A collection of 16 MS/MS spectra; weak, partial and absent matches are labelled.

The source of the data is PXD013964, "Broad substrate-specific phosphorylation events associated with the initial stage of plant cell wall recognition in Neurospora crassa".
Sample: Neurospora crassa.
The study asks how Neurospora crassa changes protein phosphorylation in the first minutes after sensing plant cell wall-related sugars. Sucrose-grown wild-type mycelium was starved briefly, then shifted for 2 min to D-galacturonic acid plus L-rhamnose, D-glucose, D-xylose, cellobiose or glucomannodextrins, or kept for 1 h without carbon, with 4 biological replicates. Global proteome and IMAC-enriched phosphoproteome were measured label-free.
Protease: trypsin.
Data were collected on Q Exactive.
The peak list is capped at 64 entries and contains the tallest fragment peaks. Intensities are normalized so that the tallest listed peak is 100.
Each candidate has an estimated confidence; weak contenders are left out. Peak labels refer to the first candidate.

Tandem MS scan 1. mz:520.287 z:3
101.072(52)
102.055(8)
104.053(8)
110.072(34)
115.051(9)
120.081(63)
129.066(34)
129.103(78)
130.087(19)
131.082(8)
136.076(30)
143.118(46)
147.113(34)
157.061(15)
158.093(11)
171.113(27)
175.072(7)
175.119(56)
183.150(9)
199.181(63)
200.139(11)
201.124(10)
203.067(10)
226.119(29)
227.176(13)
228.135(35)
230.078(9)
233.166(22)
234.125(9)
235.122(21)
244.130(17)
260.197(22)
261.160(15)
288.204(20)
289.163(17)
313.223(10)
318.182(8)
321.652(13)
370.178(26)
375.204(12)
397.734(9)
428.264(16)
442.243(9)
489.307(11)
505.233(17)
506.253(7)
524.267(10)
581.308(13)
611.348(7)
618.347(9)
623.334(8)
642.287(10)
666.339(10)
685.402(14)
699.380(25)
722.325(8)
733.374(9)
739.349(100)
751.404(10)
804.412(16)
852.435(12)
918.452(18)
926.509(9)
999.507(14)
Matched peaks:
y1 +K: 147.113
y2 +I: 260.197
y4 +TQ: 489.307
y5 +E: 618.347
y6 +D: 733.374
y7 +A: 804.412
y8 +N: 918.452
y12++: 666.339
b2 +IL: 227.176
y1-H2O: 129.103
y1-NH3: 130.087
a2: 199.181
imm(Q): 101.072
imm(E): 102.055
Best candidate: ILGIDKNADETQIK with an M+1 precursor (0.99)
Chemical formula: C67H116N18O24

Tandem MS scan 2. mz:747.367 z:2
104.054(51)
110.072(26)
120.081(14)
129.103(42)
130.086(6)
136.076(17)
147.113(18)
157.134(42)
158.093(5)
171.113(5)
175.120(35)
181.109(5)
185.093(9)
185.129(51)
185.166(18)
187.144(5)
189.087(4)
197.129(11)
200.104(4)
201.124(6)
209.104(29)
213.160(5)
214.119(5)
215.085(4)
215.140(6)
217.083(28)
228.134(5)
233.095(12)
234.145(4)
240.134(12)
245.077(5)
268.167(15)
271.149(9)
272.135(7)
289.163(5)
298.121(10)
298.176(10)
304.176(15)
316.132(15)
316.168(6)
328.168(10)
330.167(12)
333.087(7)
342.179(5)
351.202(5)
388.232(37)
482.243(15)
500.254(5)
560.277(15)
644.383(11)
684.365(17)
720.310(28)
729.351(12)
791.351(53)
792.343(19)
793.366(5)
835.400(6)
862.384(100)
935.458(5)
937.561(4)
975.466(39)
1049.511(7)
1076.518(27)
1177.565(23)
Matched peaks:
y1 +R: 175.120
y2 +N: 289.163
y3 +V: 388.232
y5 +GD: 560.277
y6 +C[Carbamidomethyl]: 720.310
y7 +A: 791.351
y8 +A: 862.384
y9 +I: 975.466
y10 +T: 1076.518
y11 +T: 1177.565
b2 +AL: 185.129
b3 +M: 316.168
y1-NH3: 158.093
y2-NH3: 272.135
b5-H2O: 500.254
a2: 157.134
internal TI-CO: 187.144
internal TI-H2O: 197.129
internal VN: 214.119
internal MT-H2O: 215.085
internal TI: 215.140
internal MT: 233.095
internal C[Carbamidomethyl]GD: 333.087
imm(M): 104.054
Best candidate: ALMTTIAAC[Carbamidomethyl]GDVNR with an M+1 precursor (0.99)
Chemical formula: C60H105N19O21S2

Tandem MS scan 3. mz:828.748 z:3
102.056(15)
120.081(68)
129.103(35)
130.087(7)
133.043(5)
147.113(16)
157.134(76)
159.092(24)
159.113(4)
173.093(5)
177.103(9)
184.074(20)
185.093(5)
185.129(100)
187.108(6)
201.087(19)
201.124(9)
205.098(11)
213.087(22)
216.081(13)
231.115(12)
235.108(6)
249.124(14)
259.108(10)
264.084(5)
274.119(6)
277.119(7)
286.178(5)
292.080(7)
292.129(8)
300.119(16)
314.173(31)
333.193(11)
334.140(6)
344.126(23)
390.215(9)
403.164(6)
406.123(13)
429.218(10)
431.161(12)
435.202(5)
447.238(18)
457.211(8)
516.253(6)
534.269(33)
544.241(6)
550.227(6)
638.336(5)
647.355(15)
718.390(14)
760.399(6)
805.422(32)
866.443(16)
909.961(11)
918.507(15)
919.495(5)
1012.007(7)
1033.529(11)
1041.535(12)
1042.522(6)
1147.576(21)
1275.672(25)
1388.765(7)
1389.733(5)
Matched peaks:
y1 +K: 147.113
y2 +W: 333.193
y3 +G: 390.215
y4 +G: 447.238
y5 +S: 534.269
y6 +L: 647.355
y7 +A: 718.390
y8 +S: 805.422
y9 +I: 918.507
y10 +D: 1033.529
y11 +N: 1147.576
y12 +K: 1275.672
y12++: 638.336
y13 +I: 1388.765
y14++ +M: 760.399
y16++ +PD: 866.443
y17++ +S: 909.961
y19++ +GF: 1012.007
b2 +LA: 185.129
b3 +E: 314.173
y1-H2O: 129.103
y1-NH3: 130.087
y5-H2O: 516.253
a2: 157.134
a3: 286.178
internal AE-CO: 173.093
internal FG-CO: 177.103
internal SP: 185.093
internal AE: 201.087
internal IS: 201.124
internal FG: 205.098
internal PD: 213.087
internal FS: 235.108
internal EF-CO: 249.124
internal EF-H2O: 259.108
internal GFS-H2O: 274.119
internal EF: 277.119
internal GFS: 292.129
internal SPD: 300.119
internal EFG: 334.140
internal PDM: 344.126
internal SPDM: 431.161
internal PDMI: 457.211
imm(E): 102.056
imm(F): 120.081
imm(W): 159.092
Best candidate: LAEFGFSPDMIKNDISALSGGWK with an M+1 precursor (0.99)
Chemical formula: C113H171N27O34S

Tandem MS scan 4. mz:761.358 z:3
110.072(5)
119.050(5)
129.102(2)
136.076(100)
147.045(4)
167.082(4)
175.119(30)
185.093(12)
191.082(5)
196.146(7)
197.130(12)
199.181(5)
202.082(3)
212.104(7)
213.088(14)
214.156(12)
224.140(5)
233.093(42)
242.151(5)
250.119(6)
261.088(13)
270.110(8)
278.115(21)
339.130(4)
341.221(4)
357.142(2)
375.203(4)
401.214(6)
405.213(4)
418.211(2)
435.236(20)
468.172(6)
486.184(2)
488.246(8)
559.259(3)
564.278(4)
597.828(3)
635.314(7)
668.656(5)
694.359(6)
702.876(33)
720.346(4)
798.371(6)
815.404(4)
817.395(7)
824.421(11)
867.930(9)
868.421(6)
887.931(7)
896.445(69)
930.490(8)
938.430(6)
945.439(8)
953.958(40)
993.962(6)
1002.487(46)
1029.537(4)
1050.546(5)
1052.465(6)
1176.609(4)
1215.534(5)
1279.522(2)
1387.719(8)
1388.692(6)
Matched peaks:
y1 +R: 175.119
y3 +PY: 435.236
y4 +E: 564.278
y11++: 702.876
y13++ +EN: 824.421
y14++ +S: 867.930
y15++ +G: 896.445
y16++ +D: 953.958
y17++ +P: 1002.487
y17+++: 668.656
b2 +YN: 278.115
y3-NH3: 418.211
y6-NH3: 817.395
y7-NH3: 930.490
y8-NH3: 1029.537
y9-NH3: 1176.609
y11-NH3: 1387.719
y11-NH3++: 694.359
y13-H2O++: 815.404
y15-NH3++: 887.931
y16-NH3++: 945.439
y17-NH3++: 993.962
b2-NH3: 261.088
a2: 250.119
internal PD-CO: 185.093
internal NP: 212.104
internal PD: 213.088
internal PDG: 270.110
internal PDGS: 357.142
internal PDGSE: 486.184
imm(Y): 136.076
Best candidate: YNPDGSENPNFVLNREPYR with an M+1 precursor (0.99)
Chemical formula: C100H145N29O33

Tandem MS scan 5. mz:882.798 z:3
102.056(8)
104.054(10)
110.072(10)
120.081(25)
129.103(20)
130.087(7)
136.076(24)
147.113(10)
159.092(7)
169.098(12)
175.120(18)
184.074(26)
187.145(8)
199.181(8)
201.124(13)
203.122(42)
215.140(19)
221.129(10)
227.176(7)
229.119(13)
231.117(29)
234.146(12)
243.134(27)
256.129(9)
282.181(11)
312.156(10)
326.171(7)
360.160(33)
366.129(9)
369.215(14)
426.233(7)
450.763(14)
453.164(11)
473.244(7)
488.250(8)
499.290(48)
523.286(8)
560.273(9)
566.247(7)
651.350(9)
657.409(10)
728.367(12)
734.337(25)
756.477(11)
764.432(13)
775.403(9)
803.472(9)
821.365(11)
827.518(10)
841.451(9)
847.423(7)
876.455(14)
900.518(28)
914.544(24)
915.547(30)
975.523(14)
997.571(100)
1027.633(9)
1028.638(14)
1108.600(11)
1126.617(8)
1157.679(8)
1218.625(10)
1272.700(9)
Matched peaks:
y1 +K: 147.113
y2 +S: 234.146
y7: 803.472
y8 +P: 900.518
y8++: 450.763
y9 +P: 997.571
y9++: 499.290
y10 +E: 1126.617
b2 +MV: 231.117
b3 +E: 360.160
b4 +I: 473.244
b5 +S: 560.273
b7 +PA: 728.367
b8 +L: 841.451
y1-H2O: 129.103
y1-NH3: 130.087
y10-H2O: 1108.600
a2: 203.122
precursor-H2O+++: 876.455
internal PA: 169.098
internal II-CO: 199.181
internal IS: 201.124
internal EI-CO: 215.140
internal II: 227.176
internal VE: 229.119
internal EI: 243.134
internal SPA: 256.129
internal PAL: 282.181
internal SYD: 366.129
internal ISPA: 369.215
internal PSLQ: 426.233
internal SSYD: 453.164
internal PPSLQ: 523.286
internal PPSLQQ: 651.350
imm(E): 102.056
imm(M): 104.054
imm(Y): 136.076
Best candidate: MVEISPALSSYDIIEPPSLQQLSK with an M+1 precursor (0.99)
Chemical formula: C118H193N27O39S

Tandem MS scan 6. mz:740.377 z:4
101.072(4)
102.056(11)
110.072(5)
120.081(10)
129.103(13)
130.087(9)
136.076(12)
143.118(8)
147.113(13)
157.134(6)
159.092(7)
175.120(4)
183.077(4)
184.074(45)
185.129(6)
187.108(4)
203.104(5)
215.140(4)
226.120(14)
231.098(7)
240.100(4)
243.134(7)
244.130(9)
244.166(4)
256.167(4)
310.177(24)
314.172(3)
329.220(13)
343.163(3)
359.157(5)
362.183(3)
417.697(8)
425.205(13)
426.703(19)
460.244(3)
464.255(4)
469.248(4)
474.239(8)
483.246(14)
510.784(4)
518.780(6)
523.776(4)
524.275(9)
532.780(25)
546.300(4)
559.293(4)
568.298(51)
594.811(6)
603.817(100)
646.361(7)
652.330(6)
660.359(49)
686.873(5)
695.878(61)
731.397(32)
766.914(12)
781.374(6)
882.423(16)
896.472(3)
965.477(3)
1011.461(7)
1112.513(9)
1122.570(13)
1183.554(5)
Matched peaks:
y1 +K: 147.113
y2 +Y: 310.177
y3 +D: 425.205
y4 +V: 524.275
y5 +Q: 652.330
y6 +E: 781.374
y7 +T: 882.423
y8 +E: 1011.461
y9 +T: 1112.513
y10 +A: 1183.554
b8++: 426.703
b9 +L: 965.477
b9++: 483.246
b10++ +V: 532.780
b11++ +A: 568.298
b12++ +A: 603.817
b13++ +L: 660.359
b14++ +A: 695.878
b14+++: 464.255
b15++ +A: 731.397
b16++ +A: 766.914
y1-H2O: 129.103
y1-NH3: 130.087
b8-H2O++: 417.697
b9-H2O++: 474.239
b10-H2O++: 523.776
b11-H2O++: 559.293
b12-H2O++: 594.811
b14-H2O++: 686.873
internal AL-CO: 157.134
internal AL: 185.129
internal TE-CO: 203.104
internal TL: 215.140
internal TE: 231.098
internal LE: 243.134
internal AAL: 256.167
internal ALE: 314.172
internal QVD: 343.163
internal TEQ: 359.157
imm(Q): 101.072
imm(E): 102.056
imm(H): 110.072
imm(Y): 136.076
Best candidate: DTRPSGHTLVAALAAALEATETEQVDYK with an M+1 precursor (0.99)
Chemical formula: C127H205N35O46

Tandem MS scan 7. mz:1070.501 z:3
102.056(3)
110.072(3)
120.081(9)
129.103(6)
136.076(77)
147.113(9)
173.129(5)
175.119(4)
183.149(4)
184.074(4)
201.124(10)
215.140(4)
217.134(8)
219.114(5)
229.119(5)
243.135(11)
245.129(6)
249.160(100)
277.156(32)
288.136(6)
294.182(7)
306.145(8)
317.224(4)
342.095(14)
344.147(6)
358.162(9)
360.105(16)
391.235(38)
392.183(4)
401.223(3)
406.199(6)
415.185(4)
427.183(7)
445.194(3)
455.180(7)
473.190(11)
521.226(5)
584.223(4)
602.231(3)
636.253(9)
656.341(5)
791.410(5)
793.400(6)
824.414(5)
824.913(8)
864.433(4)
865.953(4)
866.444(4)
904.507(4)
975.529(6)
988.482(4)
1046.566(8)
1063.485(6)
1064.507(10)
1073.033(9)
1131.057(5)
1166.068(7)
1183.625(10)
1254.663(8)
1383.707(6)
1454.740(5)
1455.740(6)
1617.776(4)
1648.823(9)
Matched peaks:
y1 +K: 147.113
y2 +F: 294.182
y3 +P: 391.235
y6 +RED: 791.410
y8 +AI: 975.529
y9 +A: 1046.566
y10 +H: 1183.625
y11 +A: 1254.663
y12 +E: 1383.707
y13 +A: 1454.740
y15++ +LY: 865.953
y19++: 1073.033
y21++ +AD: 1166.068
b2 +YI: 277.156
b3 +E: 406.199
b4 +D: 521.226
b5 +D: 636.253
y1-H2O: 129.103
a2: 249.160
precursor-NH3+++: 1064.507
internal DL-CO: 201.124
internal IE-CO: 215.140
internal PF-CO: 217.134
internal DL: 229.119
internal IE: 243.135
internal PF: 245.129
internal EDD-H2O: 342.095
internal DDL: 344.147
internal IED: 358.162
internal EDD: 360.105
internal DLY: 392.183
internal DGLE: 415.185
internal IEDD: 473.190
imm(E): 102.056
imm(H): 110.072
imm(F): 120.081
imm(Y): 136.076
y13 isotope: 1455.740
Best candidate: YIEDDLEADGLEDLYAEAHAAIREDPFK with an M+1 precursor (0.99)
Chemical formula: C142H210N34O51

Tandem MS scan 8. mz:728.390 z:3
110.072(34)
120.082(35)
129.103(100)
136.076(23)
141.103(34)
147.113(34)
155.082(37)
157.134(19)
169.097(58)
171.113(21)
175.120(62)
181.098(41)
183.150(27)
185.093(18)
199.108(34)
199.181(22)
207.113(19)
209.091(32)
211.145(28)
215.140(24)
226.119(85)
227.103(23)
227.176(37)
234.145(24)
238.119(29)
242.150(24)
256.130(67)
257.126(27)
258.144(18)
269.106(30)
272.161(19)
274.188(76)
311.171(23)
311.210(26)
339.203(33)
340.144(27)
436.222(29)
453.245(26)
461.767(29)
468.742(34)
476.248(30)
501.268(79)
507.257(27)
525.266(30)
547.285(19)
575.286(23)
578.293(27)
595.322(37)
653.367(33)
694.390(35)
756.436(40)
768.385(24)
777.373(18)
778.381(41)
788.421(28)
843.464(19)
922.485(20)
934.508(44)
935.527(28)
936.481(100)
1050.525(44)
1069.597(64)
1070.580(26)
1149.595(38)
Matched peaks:
y1 +K: 147.113
y2 +S: 234.145
y4 +YQ: 525.266
y5 +K: 653.367
y6 +D: 768.385
y8 +PA: 936.481
y8++: 468.742
y9 +N: 1050.525
y10 +V: 1149.595
b2 +EP: 227.103
b10: 934.508
y1-H2O: 129.103
y4-H2O: 507.257
b2-H2O: 209.091
b5-H2O: 476.248
b6-H2O: 547.285
a2: 199.108
internal PGA: 226.119
internal GAL: 242.150
internal NAA: 257.126
internal VNP: 311.171
internal LPGA: 339.203
internal PGALN: 453.245
internal PADKY: 575.286
imm(Y): 136.076
Best candidate: EPLPGALNAAVVNPADKYQSK with an M+1 precursor (0.80); alternatively EPLPGALN[Deamidated]AAVVNPADKYQSK (0.20)

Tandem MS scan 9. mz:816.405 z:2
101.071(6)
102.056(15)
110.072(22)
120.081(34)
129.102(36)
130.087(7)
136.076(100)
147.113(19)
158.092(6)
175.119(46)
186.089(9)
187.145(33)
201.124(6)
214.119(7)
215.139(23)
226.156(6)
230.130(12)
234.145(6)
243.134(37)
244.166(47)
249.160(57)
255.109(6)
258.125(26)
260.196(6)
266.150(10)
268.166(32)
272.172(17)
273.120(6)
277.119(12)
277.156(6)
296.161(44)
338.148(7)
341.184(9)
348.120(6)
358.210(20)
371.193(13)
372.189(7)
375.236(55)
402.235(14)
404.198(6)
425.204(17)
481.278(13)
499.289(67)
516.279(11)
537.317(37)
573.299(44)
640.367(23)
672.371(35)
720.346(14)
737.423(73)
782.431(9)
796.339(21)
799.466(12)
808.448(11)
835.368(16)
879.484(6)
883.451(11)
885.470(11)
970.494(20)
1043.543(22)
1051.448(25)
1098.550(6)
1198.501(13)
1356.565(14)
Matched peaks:
y1 +K: 147.113
y2 +I: 260.196
y6: 640.367
y7 +P: 737.423
y8 +A: 808.448
y9 +A: 879.484
b2 +TI: 215.139
y1-H2O: 129.102
y1-NH3: 130.087
y10-NH3++: 481.278
a2: 187.145
internal APP: 266.150
imm(Y): 136.076
Best candidate: TIYDC[Carbamidomethyl]VAAPPPDAIK with an M+1 precursor (0.99)
Chemical formula: C73H115N17O23S

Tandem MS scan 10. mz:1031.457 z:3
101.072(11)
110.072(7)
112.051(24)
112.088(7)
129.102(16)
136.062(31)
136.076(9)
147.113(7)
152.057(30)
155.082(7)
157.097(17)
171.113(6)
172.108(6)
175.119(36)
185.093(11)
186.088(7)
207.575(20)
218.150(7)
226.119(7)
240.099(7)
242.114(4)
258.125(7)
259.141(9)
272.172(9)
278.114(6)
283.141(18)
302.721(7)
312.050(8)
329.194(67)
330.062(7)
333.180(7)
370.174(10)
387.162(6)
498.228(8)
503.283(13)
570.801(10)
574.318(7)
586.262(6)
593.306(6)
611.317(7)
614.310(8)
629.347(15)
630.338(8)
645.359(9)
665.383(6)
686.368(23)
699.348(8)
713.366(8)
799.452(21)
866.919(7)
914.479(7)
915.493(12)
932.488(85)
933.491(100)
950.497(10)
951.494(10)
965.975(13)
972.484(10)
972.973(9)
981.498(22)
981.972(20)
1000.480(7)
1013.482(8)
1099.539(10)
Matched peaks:
y1 +R: 175.119
y3 +PG: 329.194
b2 +SP: 185.093
b3 +G: 242.114
b4 +Q: 370.174
b5 +Q: 498.228
b6 +L: 611.317
y6-H3PO4: 665.383
y8-H3PO4: 915.493
y10-H3PO4++: 570.801
y11-H3PO4++: 614.310
y13-H3PO4++: 713.366
y16-H3PO4++: 866.919
y18-H3PO4++: 965.975
b6-H2O: 593.306
a2: 157.097
internal PGQ: 283.141
imm(Q): 101.072
imm(R-NH3): 112.088
imm(Y): 136.076
Best candidate: SPGQQLS[Phospho]PTSPTGYSPTSPQYSPRT[Phospho]PGR with an M+1 precursor (0.30); alternatively SPGQQLSPTS[Phospho]PTGYSPTSPQYSPRT[Phospho]PGR with an M+1 precursor (0.30); alternatively SPGQQLS[Phospho]PTSPTGYSPTSPQYS[Phospho]PRTPGR with an M+1 precursor (0.15); alternatively SPGQQLSPTS[Phospho]PTGYSPTSPQYS[Phospho]PRTPGR with an M+1 precursor (0.10)

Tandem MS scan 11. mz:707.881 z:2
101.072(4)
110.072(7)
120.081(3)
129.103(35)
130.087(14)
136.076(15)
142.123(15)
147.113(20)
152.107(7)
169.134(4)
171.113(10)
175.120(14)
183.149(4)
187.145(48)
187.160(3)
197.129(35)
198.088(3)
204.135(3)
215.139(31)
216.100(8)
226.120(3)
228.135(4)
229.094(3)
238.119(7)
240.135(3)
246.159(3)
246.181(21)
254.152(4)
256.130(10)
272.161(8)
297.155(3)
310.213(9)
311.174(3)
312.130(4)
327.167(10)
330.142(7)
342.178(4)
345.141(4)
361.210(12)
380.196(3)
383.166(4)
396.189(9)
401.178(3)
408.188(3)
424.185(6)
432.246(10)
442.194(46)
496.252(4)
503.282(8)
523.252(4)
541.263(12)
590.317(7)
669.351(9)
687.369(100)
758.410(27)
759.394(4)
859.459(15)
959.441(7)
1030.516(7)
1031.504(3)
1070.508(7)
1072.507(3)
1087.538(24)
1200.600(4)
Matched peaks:
y1 +K: 147.113
y2 +V: 246.181
y3 +D: 361.210
y4 +A: 432.246
y5 +A: 503.282
y6 +S: 590.317
y7 +P: 687.369
y8 +A: 758.410
y9 +T: 859.459
y11 +GN: 1030.516
y12 +G: 1087.538
b2 +LT: 215.139
y1-H2O: 129.103
y1-NH3: 130.087
y7-H2O: 669.351
y12-NH3: 1070.508
b2-H2O: 197.129
b3-H2O: 310.213
a2: 187.145
internal LG: 171.113
internal NT-H2O: 198.088
internal NT: 216.100
internal LGG: 228.135
internal GGN: 229.094
internal APS-H2O: 238.119
internal TLG-H2O: 254.152
internal APS: 256.130
internal TLG: 272.161
internal APSA: 327.167
internal GGNT: 330.142
internal LGGN: 342.178
internal SAAD: 345.141
internal PSAAD: 442.194
internal PSAADV: 541.263
Best candidate: LTLGGNTAPSAADVK (0.99)
Chemical formula: C60H103N17O22

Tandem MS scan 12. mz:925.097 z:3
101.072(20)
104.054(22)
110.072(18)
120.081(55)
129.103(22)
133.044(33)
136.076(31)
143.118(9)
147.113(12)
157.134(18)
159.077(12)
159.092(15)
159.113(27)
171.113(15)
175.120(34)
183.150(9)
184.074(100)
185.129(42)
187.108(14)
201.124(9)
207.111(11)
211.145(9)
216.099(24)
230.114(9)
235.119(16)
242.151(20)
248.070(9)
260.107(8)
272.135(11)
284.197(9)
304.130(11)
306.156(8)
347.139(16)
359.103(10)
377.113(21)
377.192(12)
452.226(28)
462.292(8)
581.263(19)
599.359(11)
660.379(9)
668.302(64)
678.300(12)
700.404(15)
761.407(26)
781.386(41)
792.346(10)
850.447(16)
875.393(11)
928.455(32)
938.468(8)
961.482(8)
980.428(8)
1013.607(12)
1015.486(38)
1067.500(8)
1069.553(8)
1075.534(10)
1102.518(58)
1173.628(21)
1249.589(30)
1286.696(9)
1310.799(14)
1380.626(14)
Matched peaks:
y1 +R: 175.120
y3 +YN: 452.226
y4 +E: 581.263
y5 +S: 668.302
y6 +L: 781.386
y7 +F: 928.455
y8 +S: 1015.486
y9 +S: 1102.518
y10 +F: 1249.589
y11 +M: 1380.626
b2 +LA: 185.129
b3 +V: 284.197
b7: 660.379
b9 +WD: 961.482
b10 +N: 1075.534
y2-NH3: 272.135
a2: 157.134
internal AV-CO: 143.118
internal AV: 171.113
internal LS: 201.124
internal NT: 216.099
internal PH: 235.119
internal QM: 260.107
internal PHA: 306.156
internal SQM: 347.139
internal PHAA: 377.192
internal PHAAWD: 678.300
imm(Q): 101.072
imm(M): 104.054
imm(H): 110.072
imm(F): 120.081
imm(Y): 136.076
imm(W): 159.092
Best candidate: LAVPHAAWDNTSQMFSSFLSEYNR with an M+2 precursor (0.55); alternatively LAVPHAAWDNTSQ[Deamidated]MFSSFLSEYNR with an M+1 precursor (0.35); alternatively LAVPHAAWDN[Deamidated]TSQMFSSFLSEYNR with an M+1 precursor (0.05)

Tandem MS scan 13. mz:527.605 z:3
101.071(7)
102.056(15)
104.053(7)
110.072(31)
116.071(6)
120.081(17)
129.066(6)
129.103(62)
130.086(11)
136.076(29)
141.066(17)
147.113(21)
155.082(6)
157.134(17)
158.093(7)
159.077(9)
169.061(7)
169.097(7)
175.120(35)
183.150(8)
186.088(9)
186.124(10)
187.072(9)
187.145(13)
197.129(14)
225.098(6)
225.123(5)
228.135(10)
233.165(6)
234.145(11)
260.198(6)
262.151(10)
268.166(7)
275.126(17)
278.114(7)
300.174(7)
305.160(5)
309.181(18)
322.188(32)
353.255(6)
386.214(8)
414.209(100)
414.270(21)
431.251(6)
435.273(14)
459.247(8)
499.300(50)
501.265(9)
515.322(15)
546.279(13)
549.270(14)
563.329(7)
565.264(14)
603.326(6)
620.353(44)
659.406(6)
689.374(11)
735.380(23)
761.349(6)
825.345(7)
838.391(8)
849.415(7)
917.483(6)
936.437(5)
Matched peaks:
y1 +R: 175.120
y3 +IF: 435.273
y4 +Q: 563.329
y5 +G: 620.353
y6 +N[Deamidated]: 735.380
y7 +N: 849.415
b3 +ALH: 322.188
b4 +H: 459.247
b5 +S: 546.279
y1-NH3: 158.093
y2-NH3: 305.160
y5-NH3: 603.326
a2: 157.134
a4: 431.251
imm(Q): 101.071
imm(H): 110.072
imm(F): 120.081
Best candidate: ALHHSVSNN[Deamidated]GQIFR (0.99)
Chemical formula: C68H105N23O21

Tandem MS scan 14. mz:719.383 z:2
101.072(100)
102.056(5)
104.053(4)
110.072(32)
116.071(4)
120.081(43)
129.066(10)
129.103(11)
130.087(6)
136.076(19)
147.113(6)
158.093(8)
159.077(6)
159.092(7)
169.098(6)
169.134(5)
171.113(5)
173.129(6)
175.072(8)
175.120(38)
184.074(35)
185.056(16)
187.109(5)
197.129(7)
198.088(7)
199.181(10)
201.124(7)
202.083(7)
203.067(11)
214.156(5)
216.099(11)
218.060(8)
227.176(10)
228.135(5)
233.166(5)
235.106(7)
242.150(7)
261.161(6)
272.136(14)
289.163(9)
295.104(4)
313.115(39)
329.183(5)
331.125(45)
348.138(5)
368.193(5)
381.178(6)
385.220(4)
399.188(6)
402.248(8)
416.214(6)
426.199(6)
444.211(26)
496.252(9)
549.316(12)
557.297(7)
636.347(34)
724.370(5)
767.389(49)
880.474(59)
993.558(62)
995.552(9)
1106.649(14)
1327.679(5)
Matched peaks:
y1 +R: 175.120
y2 +N: 289.163
y3 +L: 402.248
y4 +F: 549.316
y5 +S: 636.347
y6 +M: 767.389
y7 +L: 880.474
y8 +L: 993.558
y9 +I: 1106.649
b2 +DS: 203.067
b3 +Q: 331.125
b4 +I: 444.211
b5 +L: 557.297
y1-NH3: 158.093
y2-NH3: 272.136
y3-NH3: 385.220
b2-H2O: 185.056
b3-H2O: 313.115
b4-H2O: 426.199
a2: 175.072
a4: 416.214
internal SQ-H2O: 198.088
internal IL-CO: 199.181
internal QI-CO: 214.156
internal SQ: 216.099
internal IL: 227.176
internal LN: 228.135
internal FL-CO: 233.166
internal QI: 242.150
internal FL: 261.161
internal SQI: 329.183
imm(Q): 101.072
imm(M): 104.053
imm(F): 120.081
Best candidate: DSQILLMSFLNR with an M+1 precursor (0.99)
Chemical formula: C63H105N17O19S

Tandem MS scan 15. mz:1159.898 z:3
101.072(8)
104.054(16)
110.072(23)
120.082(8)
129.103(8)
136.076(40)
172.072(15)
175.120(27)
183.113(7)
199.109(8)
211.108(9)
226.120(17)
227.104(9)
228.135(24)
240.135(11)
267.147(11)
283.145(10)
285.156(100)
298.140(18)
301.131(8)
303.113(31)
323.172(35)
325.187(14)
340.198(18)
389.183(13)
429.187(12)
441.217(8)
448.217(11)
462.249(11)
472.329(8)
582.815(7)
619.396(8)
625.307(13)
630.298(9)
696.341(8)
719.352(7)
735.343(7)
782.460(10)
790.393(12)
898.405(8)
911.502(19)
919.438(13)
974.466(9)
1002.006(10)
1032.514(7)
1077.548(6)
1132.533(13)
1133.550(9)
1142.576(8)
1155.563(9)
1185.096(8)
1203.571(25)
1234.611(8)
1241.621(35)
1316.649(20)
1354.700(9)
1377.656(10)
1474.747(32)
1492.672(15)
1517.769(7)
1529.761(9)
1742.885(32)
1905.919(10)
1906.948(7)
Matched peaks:
y1 +R: 175.120
y4 +ALL: 472.329
y5 +F: 619.396
y6 +Y: 782.460
y7 +E: 911.502
y10 +SQD: 1241.621
y11 +I: 1354.700
y12 +Y: 1517.769
y14 +PQ: 1742.885
y20++: 1234.611
b2 +IN: 228.135
b3 +G: 285.156
b2-NH3: 211.108
b3-H2O: 267.147
internal NG: 172.072
internal TP: 199.109
internal PQ: 226.120
internal HY: 301.131
internal NGM: 303.113
internal PVQ: 325.187
internal YPQ: 389.183
internal QHY: 429.187
internal PVQH: 462.249
internal PVQHY: 625.307
imm(Q): 101.072
imm(M): 104.054
imm(H): 110.072
imm(F): 120.082
imm(Y): 136.076
Best candidate: INGMYGSLGDTPVQHYPQYISQDEYFALLR with an M+2 precursor (0.90)
Chemical formula: C158H231N39O48S

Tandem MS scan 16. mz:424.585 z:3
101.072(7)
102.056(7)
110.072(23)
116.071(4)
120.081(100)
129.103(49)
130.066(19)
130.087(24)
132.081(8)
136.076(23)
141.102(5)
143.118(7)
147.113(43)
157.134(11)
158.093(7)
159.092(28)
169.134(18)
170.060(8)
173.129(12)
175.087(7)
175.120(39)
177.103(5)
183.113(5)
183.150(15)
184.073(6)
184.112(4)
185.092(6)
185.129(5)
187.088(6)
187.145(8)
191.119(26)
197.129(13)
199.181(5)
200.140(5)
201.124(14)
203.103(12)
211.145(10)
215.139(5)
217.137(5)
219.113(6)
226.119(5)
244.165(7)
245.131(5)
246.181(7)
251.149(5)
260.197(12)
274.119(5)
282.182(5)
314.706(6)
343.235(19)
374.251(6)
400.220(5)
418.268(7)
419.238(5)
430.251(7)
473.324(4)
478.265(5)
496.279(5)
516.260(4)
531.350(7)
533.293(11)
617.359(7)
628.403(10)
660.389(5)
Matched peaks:
y1 +K: 147.113
y2 +V: 246.181
y3 +P: 343.235
b4: 430.251
y1-H2O: 129.103
y1-NH3: 130.087
imm(W): 159.092
Best candidate: KMAVVNWVPVK with an M+1 precursor (0.65)